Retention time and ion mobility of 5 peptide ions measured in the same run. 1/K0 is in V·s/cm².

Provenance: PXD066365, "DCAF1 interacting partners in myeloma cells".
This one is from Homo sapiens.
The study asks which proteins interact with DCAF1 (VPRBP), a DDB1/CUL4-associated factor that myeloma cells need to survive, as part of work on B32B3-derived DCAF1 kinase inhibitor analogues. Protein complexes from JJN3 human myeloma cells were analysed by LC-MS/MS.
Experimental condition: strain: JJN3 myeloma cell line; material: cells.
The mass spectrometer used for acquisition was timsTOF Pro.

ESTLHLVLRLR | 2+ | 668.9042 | 128.5 min | 0.999
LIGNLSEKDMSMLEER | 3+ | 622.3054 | 80.9 min | 0.865
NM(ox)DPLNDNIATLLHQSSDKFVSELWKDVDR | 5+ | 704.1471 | 110.5 min | 0.925
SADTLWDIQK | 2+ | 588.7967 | 70.4 min | 0.877
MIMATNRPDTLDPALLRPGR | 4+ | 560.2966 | 76.9 min | 0.875